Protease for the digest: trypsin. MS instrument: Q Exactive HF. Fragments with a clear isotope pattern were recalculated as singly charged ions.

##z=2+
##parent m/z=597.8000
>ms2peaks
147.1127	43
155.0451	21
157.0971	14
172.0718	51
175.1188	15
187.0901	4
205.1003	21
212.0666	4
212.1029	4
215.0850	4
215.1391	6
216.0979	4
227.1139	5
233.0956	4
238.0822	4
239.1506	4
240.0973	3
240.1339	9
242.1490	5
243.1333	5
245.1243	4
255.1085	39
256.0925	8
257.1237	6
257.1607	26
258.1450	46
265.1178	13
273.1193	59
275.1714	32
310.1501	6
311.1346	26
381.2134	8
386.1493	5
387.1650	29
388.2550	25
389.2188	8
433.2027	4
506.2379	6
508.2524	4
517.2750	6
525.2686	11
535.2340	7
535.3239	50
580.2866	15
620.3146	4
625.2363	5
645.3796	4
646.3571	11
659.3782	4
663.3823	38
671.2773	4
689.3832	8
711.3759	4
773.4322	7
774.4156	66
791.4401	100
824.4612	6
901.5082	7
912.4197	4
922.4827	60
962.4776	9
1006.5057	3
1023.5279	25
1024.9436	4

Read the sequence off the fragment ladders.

The precursor, m/z 597.8000 with charge state 2+, has neutral mass 1193.585 Da.

We read the y series from the C-terminus, starting from water plus a proton (19.018):
y1 147.1127: +128.0949 = K
y2 275.1714: +128.0587 = Q
y3 388.2550: +113.0836 = L/I
y4 535.3239: +147.0689 = F
y5 663.3823: +128.0584 = Q
y6 791.4401: +128.0578 = Q
y7 922.4827: +131.0426 = M
y8 1023.5279: +101.0452 = T
From the last y ion to the whole peptide (MH+): 171.06 = possibly G + N

Beginning at a proton (1.007), read the b ions from the N-terminus:
b2 172.0718: +171.0645 = possibly G + N
b3 273.1193: +101.0475 = T

So far the sequence reads <171.0645>TMQQFLQK, with masses in place of the unread parts. Any L could be I.

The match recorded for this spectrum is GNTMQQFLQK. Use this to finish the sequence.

- GN: calculated 171.064, observed 171.0645
The whole peptide comes to 1193.586 Da, against 1193.585 measured.

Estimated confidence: 0.99
Interpreted peaks: y1 at 147.1127, b2-NH3 at 155.0451, b2 at 172.0718, internal-TM-CO at 205.1003, internal-TM-H2O at 215.0850, internal-NT at 216.0979, internal-TM at 233.0956, internal-LQ at 242.1490, a3 at 245.1243, b3-H2O at 255.1085, b3-NH3 at 256.0925, internal-QQ at 257.1237, y2-H2O at 257.1607, y2-NH3 at 258.1450, b3 at 273.1193, y2 at 275.1714, b4-H2O at 386.1493, y3 at 388.2550, internal-QFL at 389.2188, internal-QQFL at 517.2750, internal-MQQF at 535.2340, y4 at 535.3239, y5-NH3 at 646.3571, y5 at 663.3823, y6-NH3 at 774.4156, y6 at 791.4401, y7 at 922.4827, y8-NH3 at 1006.5057, y8 at 1023.5279